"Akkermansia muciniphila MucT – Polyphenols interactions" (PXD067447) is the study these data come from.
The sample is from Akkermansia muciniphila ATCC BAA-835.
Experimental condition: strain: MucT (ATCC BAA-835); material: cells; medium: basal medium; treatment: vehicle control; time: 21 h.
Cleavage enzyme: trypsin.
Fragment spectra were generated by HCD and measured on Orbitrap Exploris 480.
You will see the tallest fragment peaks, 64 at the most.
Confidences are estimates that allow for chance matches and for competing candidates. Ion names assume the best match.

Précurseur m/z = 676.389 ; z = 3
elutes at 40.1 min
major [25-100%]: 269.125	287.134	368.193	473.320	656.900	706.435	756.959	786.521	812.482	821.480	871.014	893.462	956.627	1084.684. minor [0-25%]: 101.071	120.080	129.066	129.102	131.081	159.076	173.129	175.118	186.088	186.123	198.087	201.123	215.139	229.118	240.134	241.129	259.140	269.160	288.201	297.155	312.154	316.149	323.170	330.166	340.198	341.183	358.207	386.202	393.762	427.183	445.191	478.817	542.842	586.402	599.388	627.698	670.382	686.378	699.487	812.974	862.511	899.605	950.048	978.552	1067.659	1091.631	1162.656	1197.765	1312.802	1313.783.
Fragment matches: {"a2": 101.07, "b2": 129.07, "internal-GT-CO": 131.08, "internal-GT": 159.08, "internal-TV-CO": 173.13, "y1": 175.12, "b3": 186.09, "internal-GK": 186.12, "internal-TV": 201.12, "internal-VE": 229.12, "a4": 259.14, "b4-H2O": 269.13, "b4": 287.13, "y2": 288.20, "internal-TVE-H2O": 312.15, "internal-TVD": 316.15, "internal-TVE": 330.17, "a5": 358.21, "b5-H2O": 368.19, "b5": 386.20, "y7++": 393.76, "internal-ETVD": 445.19, "y4": 473.32, "y9++": 478.82, "y10++": 542.84, "y5": 586.40, "y11++": 599.39, "y12++": 656.90, "precursor-H2O+++": 670.38, "y6": 699.49, "y13++": 706.44, "y14++": 756.96, "y7": 786.52, "y15-H2O++": 812.48, "y15-NH3++": 812.97, "y15++": 821.48, "y16-NH3++": 862.51, "y16++": 871.01, "y8": 899.61, "y18++": 950.05, "y9": 956.63, "y19++": 978.55, "y10-NH3": 1067.66, "y10": 1084.68, "y11": 1197.77, "y12": 1312.80}
Peptide call: AGGTVETVDLQGLSLLGKIR
Confidence in the match: secure, 99%
Elemental formula: C88H155N25O29
Theoretical neutral mass: 2026.1423 Da
Bonds covered: 18 of 19
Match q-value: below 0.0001
Protein match: Nucleoside-diphosphate sugar epimerase (Amuc_0441, B2UNG7)
Residues: 28-47
Organism: Akkermansia muciniphila
Residues the ladder does not order: G17-K18